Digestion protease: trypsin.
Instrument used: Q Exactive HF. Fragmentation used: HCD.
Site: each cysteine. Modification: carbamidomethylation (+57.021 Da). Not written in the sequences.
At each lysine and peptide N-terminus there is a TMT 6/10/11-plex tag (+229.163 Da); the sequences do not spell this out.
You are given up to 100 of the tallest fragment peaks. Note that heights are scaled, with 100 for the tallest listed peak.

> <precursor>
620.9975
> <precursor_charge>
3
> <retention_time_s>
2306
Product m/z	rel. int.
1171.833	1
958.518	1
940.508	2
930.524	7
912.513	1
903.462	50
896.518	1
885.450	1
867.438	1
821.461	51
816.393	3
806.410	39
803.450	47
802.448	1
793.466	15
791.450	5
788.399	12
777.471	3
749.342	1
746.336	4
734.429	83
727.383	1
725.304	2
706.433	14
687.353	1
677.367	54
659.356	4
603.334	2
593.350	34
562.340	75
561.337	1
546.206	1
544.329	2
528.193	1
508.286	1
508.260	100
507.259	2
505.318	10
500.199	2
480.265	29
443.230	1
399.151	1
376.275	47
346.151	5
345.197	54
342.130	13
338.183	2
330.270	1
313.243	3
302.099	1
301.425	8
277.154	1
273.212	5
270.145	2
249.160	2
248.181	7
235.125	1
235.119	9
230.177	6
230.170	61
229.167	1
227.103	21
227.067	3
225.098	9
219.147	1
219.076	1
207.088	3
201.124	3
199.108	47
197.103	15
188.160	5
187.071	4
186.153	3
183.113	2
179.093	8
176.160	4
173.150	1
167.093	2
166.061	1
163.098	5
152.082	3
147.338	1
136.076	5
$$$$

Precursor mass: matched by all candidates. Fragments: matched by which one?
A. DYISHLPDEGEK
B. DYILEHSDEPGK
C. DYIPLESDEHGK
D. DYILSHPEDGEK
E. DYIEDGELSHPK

Which one? D, DYILSHPEDGEK. Match counts for b and y ions: 9 for A, 5 for B, 4 for C, 11 for D and 4 for E.

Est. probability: 0.99
Peak annotations: y(1)+ (376.275); y(2)+ (505.318); y(3)+ (562.340); y(4)+ (677.367); y(5)+ (806.410); y(6)+ (903.462); b(1)+ (345.197); b(2)+ (508.260); b(4)+ (734.429); b(5)+ (821.461); b(6)+ (958.518); y(3)-H2O+ (544.329); y(4)-H2O+ (659.356); y(5)-H2O+ (788.399); y(6)-H2O+ (885.450); y(6)-H2O++ (443.230); b(3)-H2O+ (603.334); b(5)-H2O+ (803.450); b(6)-H2O+ (940.508); a(2)+ (480.265); a(3)+ (593.350); a(4)+ (706.433); a(5)+ (793.466); a(6)+ (930.524); int LS-H2O (183.113); int GE (187.071); int SH-CO (197.103); int PE-CO (199.108); int LS (201.124); int SH-H2O (207.088); int SH (225.098); int PE (227.103); int HP (235.119); int YI-CO (249.160); int YI (277.154); int EDG (302.099); int LSH (338.183); int PED (342.130); int PEDG (399.151); int PEDGE (528.193); imm(Y) (136.076); whole tag (230.170)